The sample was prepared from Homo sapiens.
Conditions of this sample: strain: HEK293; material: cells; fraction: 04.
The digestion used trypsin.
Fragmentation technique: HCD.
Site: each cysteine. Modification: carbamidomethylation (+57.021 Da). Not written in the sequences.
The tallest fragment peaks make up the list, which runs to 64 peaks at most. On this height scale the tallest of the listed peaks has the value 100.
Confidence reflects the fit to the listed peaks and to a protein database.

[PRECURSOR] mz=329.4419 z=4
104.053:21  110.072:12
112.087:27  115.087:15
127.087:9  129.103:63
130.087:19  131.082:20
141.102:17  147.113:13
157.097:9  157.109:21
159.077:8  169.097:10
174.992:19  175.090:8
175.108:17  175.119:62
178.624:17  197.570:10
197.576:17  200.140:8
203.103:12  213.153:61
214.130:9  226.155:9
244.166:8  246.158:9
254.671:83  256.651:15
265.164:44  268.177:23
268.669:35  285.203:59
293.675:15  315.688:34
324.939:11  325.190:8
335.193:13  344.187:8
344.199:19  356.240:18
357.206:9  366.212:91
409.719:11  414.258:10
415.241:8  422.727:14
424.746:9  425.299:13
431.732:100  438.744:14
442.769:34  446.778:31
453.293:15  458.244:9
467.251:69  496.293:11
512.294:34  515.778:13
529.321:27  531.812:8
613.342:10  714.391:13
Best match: RKPAMTTPTRR (confidence 0.99)
Modified residues: none; Chemical formula: C54H99N21O15S; Monoisotopic mass: 1313.7350 Da; Precursor error: +2.6 ppm; Intensity explained: 57%; From protein: Protein SCAF11 (SCAF11, Q99590); Position in protein: 312-322; Protein's organism: Homo sapiens; Observed mass: 1313.738 Da
Identified fragments: Imm-M 104.053, Imm-R-17 112.087, PA-28 internal 141.102, y1-18 157.109, PA internal 169.097, TT-28 internal 175.108, y1 175.119, TT internal 203.103, KP internal 226.155, y4-17^2+ 256.651, y4^2+ 265.164, b2-17 268.177, b2 285.203, y5^2+ 315.688, prec-18^4+ 324.939, prec-18^4+ isotope 325.190, y9^3+ 344.187, y6-18^2+ 357.206, y6^2+ 366.212, y3-18 414.258, y3-17 415.241, y7-18^2+ 422.727, a4 425.299, y7^2+ 431.732, b4 453.293, y8-18^2+ 458.244, y8^2+ 467.251, y4-17 512.294, y9^2+ 515.778, y4 529.321, y5-17 613.342, y6-17 714.391